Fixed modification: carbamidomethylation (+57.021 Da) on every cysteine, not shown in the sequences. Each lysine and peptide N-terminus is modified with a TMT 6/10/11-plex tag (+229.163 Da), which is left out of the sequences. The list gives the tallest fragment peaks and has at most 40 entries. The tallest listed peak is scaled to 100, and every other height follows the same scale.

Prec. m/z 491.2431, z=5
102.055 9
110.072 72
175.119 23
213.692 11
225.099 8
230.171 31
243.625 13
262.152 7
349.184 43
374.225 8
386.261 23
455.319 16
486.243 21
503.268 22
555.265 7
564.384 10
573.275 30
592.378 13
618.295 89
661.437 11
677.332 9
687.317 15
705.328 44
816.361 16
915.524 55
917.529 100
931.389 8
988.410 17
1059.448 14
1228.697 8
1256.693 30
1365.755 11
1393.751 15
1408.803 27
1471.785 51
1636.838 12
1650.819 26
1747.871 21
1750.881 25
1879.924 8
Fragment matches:
175.12	y1
262.15	y2
349.18	y3
486.24	y4
243.63	y4++
573.28	y5
816.36	y7
931.39	y8
988.41	y9
1059.45	y10
1650.82	y13
1747.87	y14
374.23	b2
503.27	b3
618.30	b4
705.33	b5
1256.69	b8
1393.75	b9
1636.84	b12
1750.88	b13
1879.92	b14
555.27	y5-H2O
687.32	b5-H2O
677.33	a5
1228.70	a8
1365.76	a9
225.10	SH internal
455.32	PK internal
592.38	PKH internal
102.06	Imm-E
110.07	Imm-H
230.17	tag ion
Proposed peptide: GSEDSPPKHAGN[Deamidated]NESHSSR
Probability: 0.98
Other possibilities: none in contention
PTMs: deamidation on N12; Formula: C94[13C]8H160N30[15N]2O38; Calculated mass: 2451.1780 Da; Error: +0.4 ppm; Explained intensity: 71%; Cleavages seen: 16 of 18; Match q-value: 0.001; Taxon: Homo sapiens; Precursor neutral mass: 2451.179 Da; Residues whose order the peaks leave open: G1-S2, P7-K8

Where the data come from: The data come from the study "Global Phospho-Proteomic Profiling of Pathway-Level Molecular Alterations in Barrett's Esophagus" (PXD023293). Species sampled: Homo sapiens. The sample: material: esophageal biopsy; multiplexed: Barrett's esophagus, paired adjacent normal and non-Barrett's control biopsies. For digestion, trypsin was used. Spectrometer: Q Exactive HF-X. Processing: isotope clusters collapsed and converted to charge 1; other peaks left as measured.